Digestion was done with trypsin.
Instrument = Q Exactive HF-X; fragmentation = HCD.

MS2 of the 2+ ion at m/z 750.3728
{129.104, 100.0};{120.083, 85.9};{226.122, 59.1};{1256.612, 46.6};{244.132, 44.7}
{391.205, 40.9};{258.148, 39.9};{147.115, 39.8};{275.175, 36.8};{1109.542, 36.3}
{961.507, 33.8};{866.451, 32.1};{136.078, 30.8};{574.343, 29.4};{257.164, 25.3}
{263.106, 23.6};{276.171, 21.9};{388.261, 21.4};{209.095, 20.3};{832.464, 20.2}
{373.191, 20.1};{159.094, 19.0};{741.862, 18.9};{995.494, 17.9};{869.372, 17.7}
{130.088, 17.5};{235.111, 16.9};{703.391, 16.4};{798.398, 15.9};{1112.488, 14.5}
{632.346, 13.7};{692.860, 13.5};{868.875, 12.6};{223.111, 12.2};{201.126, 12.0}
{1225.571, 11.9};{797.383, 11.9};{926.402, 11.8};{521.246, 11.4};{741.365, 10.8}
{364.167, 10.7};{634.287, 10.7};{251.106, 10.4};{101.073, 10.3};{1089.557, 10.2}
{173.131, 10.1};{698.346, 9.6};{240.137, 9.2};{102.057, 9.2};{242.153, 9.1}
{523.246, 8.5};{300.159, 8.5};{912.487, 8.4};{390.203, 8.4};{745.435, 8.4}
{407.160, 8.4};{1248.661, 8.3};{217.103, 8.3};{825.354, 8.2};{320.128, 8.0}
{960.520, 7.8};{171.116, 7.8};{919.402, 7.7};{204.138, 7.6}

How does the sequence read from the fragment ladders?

Charge 2+ and m/z 750.3728 put the neutral mass of the precursor at 1498.731 Da.

y ladder, read from the C-terminal end, beginning with water plus a proton (19.018):
y1 147.115: +128.097 = K
y2 275.175: +128.060 = Q
y3 388.261: +113.086 = L/I
y4 574.343: +186.082 = W
y5 703.391: +129.048 = E
y6 866.451: +163.060 = Y
y7 995.494: +129.043 = E
y8 1109.542: +114.048 = N
y9 1256.612: +147.070 = F
From the final y ion to the full peptide (MH+): 243.13 = a gap (could be D + K, or R + S, in either order)

We read the b series from the N-terminus, starting from a proton (1.007):
b2 244.132: +243.125 = a gap (could be D + K, or R + S, in either order)
b3 391.205: +147.073 = F
b5 634.287: +243.082 = a gap (could be D + Q, or E + N, or G + W, in either order)
b7 926.402: +292.115 = a gap (could be E + Y, in either order)
b8 1112.488: +186.086 = W
b9 1225.571: +113.083 = L/I
From the end of the b ladder to the whole peptide (MH+, less water): 256.16 = a gap (could be K + Q, in either order)

From these steps alone: [243.125 Da]FNEYEWLQK. L = Leu or Ile.

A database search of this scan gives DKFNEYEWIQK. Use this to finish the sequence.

DK weighs 243.122, for the gap of 243.125.
The peptide's calculated mass is 1498.709 Da.

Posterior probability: 99%
Explained peaks:
imm. Q	101.073
imm. E	102.057
imm. F	120.083
y1-H2O+	129.104
y1-NH3+	130.088
imm. Y	136.078
y1+	147.115
imm. W	159.094
b2-H2O+	226.122
internal IQ	242.153
b2+	244.132
y2-H2O+	257.164
y2-NH3+	258.148
y2+	275.175
b3-H2O+	373.191
y3+	388.261
b3+	391.205
internal NEY	407.160
y4+	574.343
b5+	634.287
y10++	692.860
y5+	703.391
precursor-H2O++	741.365
precursor-NH3++	741.862
y6+	866.451
b7+	926.402
y7+	995.494
y8+	1109.542
b8+	1112.488
b9+	1225.571
y9+	1256.612
Looks chimeric with: YSSSIESIQIDTR/2 at m/z 749.88, with b2+ 251.106, y2+ 276.171, y5+ 632.346, y6+ 745.435, y7+ 832.464, y8+ 961.507, y11+ 1248.661